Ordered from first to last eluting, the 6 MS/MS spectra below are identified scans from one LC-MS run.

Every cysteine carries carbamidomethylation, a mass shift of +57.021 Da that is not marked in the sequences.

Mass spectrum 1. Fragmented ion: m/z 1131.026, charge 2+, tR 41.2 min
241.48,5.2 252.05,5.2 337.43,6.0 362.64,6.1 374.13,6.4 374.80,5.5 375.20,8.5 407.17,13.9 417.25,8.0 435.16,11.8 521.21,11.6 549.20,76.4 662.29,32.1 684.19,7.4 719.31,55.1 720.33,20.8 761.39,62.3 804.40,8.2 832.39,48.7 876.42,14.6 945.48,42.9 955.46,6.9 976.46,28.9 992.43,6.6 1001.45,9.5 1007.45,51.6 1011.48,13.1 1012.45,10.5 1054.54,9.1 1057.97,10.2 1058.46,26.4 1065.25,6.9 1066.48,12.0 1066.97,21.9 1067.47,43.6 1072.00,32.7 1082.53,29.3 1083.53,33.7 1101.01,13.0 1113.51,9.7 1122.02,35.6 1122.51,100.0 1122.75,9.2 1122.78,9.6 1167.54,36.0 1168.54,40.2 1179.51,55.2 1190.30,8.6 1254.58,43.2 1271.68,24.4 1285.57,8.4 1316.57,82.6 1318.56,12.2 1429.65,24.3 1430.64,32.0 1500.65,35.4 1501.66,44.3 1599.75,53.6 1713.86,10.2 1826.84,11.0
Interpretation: (-17.03)-QEGHNLGLLHGDMDQSERNK, 99%
Elemental formula: C92H145N31O34S
Calculated monoisotopic mass: 2260.0291 Da
Matched intensity: 68%
Ions assigned: 407.17 (a(4)); 417.25 (y(3)); 435.16 (b(4)); 521.21 (a(5)); 549.20 (b(5)); 662.29 (b(6)); 719.31 (b(7)); 761.39 (y(6)); 804.40 (a(8)); 832.39 (b(8)); 876.42 (y(7)); 945.48 (b(9)); 992.43 (b(18)-NH3^2); 1007.45 (y(8)); 1054.54 (a(10)); 1057.97 (b(19)^2); 1082.53 (b(10)); 1083.53 (b(10) iso1); 1122.02 (precursor-H2O^2); 1122.51 (precursor-NH3^2); 1179.51 (y(10)); 1254.58 (b(12)); 1316.57 (y(11)); 1429.65 (y(12)); 1430.64 (y(12) iso1); 1500.65 (b(14)); 1501.66 (b(14) iso1); 1599.75 (y(14))

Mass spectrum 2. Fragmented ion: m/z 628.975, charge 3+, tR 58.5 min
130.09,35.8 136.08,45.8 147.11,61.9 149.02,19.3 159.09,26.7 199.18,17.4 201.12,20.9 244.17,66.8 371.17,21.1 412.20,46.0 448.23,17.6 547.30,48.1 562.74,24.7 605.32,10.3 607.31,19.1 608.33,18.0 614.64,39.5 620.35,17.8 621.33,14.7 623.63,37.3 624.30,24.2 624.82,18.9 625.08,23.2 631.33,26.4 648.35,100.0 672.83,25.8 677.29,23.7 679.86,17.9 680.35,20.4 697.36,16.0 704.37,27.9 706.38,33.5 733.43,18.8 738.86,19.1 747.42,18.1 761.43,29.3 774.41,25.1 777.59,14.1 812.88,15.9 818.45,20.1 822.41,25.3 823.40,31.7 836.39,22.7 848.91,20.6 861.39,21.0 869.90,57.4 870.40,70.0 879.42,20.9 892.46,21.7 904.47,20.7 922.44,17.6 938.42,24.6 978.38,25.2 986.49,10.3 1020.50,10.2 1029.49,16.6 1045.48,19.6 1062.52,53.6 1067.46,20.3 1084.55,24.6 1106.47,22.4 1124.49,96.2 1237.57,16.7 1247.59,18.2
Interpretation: (+43.01)-RFTVTIGEDEREFDK, 99%
Elemental formula: C81H125N23O29
Calculated monoisotopic mass: 1883.9014 Da
Matched intensity: 50%
Ions assigned: 130.09 (y(1)-NH3); 147.11 (y(1)); 201.12 (TV internal); 412.20 (y(6)^2); 448.23 (b(3)); 547.30 (b(4)); 562.74 (y(9)^2); 620.35 (a(5)); 631.33 (b(5)-NH3); 648.35 (b(5)); 738.86 (b(12)^2); 761.43 (b(6)); 818.45 (b(7)); 823.40 (y(6)); 861.39 (b(14)-NH3^2); 869.90 (b(14)^2); 870.40 (b(14)^2 iso1); 938.42 (y(7)); 1045.48 (b(9)-NH3); 1062.52 (b(9)); 1067.46 (y(8)); 1106.47 (y(9)-H2O); 1124.49 (y(9)); 1237.57 (y(10))

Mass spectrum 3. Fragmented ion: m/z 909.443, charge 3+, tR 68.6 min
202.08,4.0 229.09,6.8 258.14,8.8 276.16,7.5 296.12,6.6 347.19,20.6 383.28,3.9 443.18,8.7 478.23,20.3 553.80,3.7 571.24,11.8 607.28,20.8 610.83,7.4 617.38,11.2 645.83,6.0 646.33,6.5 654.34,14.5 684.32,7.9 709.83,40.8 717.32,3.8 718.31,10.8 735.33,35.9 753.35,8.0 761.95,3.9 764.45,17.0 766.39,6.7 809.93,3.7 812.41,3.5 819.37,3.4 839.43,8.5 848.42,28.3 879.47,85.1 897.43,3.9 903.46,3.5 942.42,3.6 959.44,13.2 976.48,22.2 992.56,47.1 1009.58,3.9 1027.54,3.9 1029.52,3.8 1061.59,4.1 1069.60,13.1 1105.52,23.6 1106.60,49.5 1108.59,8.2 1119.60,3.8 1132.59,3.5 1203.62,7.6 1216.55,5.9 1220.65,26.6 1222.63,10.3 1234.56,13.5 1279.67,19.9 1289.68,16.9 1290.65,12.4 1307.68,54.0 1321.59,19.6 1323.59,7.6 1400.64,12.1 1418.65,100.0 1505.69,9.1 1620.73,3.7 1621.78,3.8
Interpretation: ILRAYFDINNSPSEEQIQEMAEK isolated at M+1, 90%
Elemental formula: C118H185N31O41S
Calculated monoisotopic mass: 2724.3065 Da
Matched intensity: 88%
Ions assigned: 202.08 (NS internal); 229.09 (NN internal); 258.14 (y(2)-H2O); 276.16 (y(2)); 347.19 (y(3)); 383.28 (b(3)); 443.18 (PSEE internal); 478.23 (y(4)); 553.80 (b(9)^2); 571.24 (PSEEQ internal); 607.28 (y(5)); 610.83 (b(10)^2); 617.38 (b(5)); 645.83 (b(11)-NH3^2); 646.33 (b(11)-NH3^2 iso1); 654.34 (b(11)^2); 684.32 (PSEEQI internal); 709.83 (y(12)^2); 717.32 (y(6)-H2O); 718.31 (y(6)-NH3); 735.33 (y(6)); 753.35 (y(13)^2); 764.45 (b(6)); 848.42 (y(7)); 879.47 (b(7)); 959.44 (y(8)-NH3); 976.48 (y(8)); 992.56 (b(8)); 1105.52 (y(9)); 1106.60 (b(9)); 1203.62 (b(10)-NH3); 1216.55 (y(10)-H2O); 1220.65 (b(10)); 1234.56 (y(10)); 1279.67 (a(11)); 1289.68 (b(11)-H2O); 1290.65 (b(11)-NH3); 1307.68 (b(11)); 1321.59 (y(11)); 1400.64 (y(12)-H2O); 1418.65 (y(12)); 1505.69 (y(13))

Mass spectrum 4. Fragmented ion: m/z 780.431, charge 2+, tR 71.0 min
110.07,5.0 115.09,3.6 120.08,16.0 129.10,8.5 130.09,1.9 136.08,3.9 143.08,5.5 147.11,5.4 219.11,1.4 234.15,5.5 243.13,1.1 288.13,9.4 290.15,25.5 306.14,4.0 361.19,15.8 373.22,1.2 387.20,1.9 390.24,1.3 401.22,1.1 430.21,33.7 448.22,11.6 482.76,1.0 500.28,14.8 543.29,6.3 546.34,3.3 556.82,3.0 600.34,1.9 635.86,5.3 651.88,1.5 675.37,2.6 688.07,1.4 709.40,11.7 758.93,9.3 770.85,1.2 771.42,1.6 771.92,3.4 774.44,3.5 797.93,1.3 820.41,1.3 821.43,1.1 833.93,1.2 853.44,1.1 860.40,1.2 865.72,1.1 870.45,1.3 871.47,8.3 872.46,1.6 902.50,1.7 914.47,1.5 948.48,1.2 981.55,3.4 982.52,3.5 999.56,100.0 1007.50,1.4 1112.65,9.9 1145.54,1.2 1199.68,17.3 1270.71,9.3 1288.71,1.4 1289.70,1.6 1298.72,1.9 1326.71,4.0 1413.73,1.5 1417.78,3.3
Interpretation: (+43.01)-VFASLPQVERGVSK, 99%
Elemental formula: C69H114N20O21
Calculated monoisotopic mass: 1558.8467 Da
Matched intensity: 87%
Ions assigned: 115.09 (a(1)); 120.08 (imm(F)); 129.10 (y(1)-H2O); 130.09 (y(1)-NH3); 143.08 (b(1)); 147.11 (y(1)); 219.11 (FA internal); 234.15 (y(2)); 288.13 (FAS-H2O internal); 290.15 (b(2)); 306.14 (FAS internal); 361.19 (b(3)); 390.24 (y(4)); 430.21 (b(4)-H2O); 448.22 (b(4)); 500.28 (y(9)^2); 543.29 (b(5)-H2O); 546.34 (y(5)); 556.82 (y(10)^2); 600.34 (y(11)^2); 635.86 (y(12)^2); 675.37 (y(6)); 709.40 (y(13)^2); 771.42 (precursor-H2O^2); 771.92 (precursor-NH3^2); 774.44 (y(7)); 902.50 (y(8)); 981.55 (y(9)-H2O); 982.52 (y(9)-NH3); 999.56 (y(9)); 1112.65 (y(10)); 1199.68 (y(11)); 1270.71 (y(12)); 1298.72 (a(12)); 1326.71 (b(12)); 1413.73 (b(13)); 1417.78 (y(13))

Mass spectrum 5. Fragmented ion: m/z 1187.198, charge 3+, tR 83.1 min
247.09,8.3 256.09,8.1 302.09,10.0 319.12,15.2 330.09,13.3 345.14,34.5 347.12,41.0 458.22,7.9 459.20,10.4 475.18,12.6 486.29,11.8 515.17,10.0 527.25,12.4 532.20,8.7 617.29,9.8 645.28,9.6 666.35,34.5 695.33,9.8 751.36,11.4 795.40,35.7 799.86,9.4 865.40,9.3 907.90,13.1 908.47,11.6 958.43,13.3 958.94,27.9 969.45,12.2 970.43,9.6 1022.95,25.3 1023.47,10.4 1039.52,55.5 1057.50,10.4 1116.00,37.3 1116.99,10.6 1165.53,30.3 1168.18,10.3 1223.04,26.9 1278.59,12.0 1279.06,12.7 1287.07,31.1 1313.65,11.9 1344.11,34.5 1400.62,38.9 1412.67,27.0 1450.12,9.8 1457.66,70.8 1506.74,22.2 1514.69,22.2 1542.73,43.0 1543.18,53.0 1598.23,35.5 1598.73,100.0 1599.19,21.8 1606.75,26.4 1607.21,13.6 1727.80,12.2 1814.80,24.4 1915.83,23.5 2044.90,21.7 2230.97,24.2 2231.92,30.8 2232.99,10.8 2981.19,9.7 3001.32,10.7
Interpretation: WCQGINNLQDVWETSEGECNVMLESRFEK isolated at M+1, 85%
Elemental formula: C151H228N42O52S3
Calculated monoisotopic mass: 3557.5650 Da
Matched intensity: 65%
Ions assigned: 319.12 (a(2)); 347.12 (b(2)); 475.18 (b(3)); 515.17 (b(4)-NH3); 532.20 (b(4)); 617.29 (a(5)); 645.28 (b(5)); 666.35 (y(5)); 795.40 (y(6)); 799.86 (y(13)^2); 907.90 (y(15)^2); 908.47 (y(7)); 958.43 (y(16)^2); 1022.95 (y(17)^2); 1039.52 (y(8)); 1116.00 (y(18)^2); 1165.53 (y(19)^2); 1223.04 (y(20)^2); 1287.07 (y(21)^2); 1400.62 (y(23)^2); 1412.67 (y(11)); 1457.66 (y(24)^2); 1514.69 (b(12)); 1542.73 (y(26)^2); 1598.23 (y(27)-NH3^2); 1598.73 (y(13)); 1606.75 (y(27)^2); 1727.80 (y(14)); 1814.80 (y(15)); 1915.83 (y(16)); 2044.90 (y(17)); 2230.97 (y(18))

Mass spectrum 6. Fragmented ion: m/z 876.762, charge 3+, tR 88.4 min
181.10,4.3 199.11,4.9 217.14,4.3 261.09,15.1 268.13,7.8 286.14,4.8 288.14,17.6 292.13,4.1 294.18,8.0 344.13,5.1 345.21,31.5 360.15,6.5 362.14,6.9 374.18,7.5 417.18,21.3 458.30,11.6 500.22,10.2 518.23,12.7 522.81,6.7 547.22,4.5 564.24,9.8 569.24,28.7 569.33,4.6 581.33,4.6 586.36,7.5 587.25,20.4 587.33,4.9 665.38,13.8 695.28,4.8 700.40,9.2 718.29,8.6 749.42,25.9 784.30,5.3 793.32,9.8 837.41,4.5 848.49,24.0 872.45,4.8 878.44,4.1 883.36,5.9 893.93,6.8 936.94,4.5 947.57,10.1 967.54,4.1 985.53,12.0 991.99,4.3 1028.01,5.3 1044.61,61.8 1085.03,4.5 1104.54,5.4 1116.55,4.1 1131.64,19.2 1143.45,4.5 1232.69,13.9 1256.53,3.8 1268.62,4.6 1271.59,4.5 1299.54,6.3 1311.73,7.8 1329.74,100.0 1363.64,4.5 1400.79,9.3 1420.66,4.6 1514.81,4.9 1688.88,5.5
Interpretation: (+43.01)-LMETSMGFSSNAPTSPVVYQLPTK, 99%
Elemental formula: C115H182N28O38S2
Calculated monoisotopic mass: 2627.2611 Da
Matched intensity: 75%
Ions assigned: 181.10 (PT-H2O internal); 199.11 (PT internal); 261.09 (ME internal); 268.13 (PTS-H2O internal); 286.14 (PTS internal); 288.14 (b(2)); 292.13 (YQ internal); 344.13 (MET-H2O internal); 345.21 (y(3)); 360.15 (SSNA internal); 362.14 (MET internal); 417.18 (b(3)); 458.30 (y(4)); 500.22 (b(4)-H2O); 518.23 (b(4)); 522.81 (y(9)^2); 569.33 (y(5)-NH3); 581.33 (PTSPVV internal); 586.36 (y(5)); 587.25 (b(5)-H2O); 665.38 (y(12)^2); 700.40 (PVVYQL internal); 718.29 (b(6)-H2O); 749.42 (y(6)); 793.32 (b(7)); 848.49 (y(7)); 947.57 (y(8)); 1044.61 (y(9)); 1131.64 (y(10)); 1232.69 (y(11)); 1299.54 (b(12)); 1311.73 (y(12)-H2O); 1329.74 (y(12)); 1400.79 (y(13)); 1514.81 (y(14)); 1688.88 (y(16))

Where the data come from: Sample organism: Homo sapiens. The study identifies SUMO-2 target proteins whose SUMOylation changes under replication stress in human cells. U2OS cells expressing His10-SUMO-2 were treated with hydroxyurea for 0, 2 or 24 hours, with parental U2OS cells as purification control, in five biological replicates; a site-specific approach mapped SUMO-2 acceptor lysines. Recorded for this sample: strain: U2OS; treatment: hydroxyurea; time: 24 h; extract: His10-SUMO-2 conjugate purification (denaturing). Peptides were produced with trypsin as the protease. Fragmentation: HCD.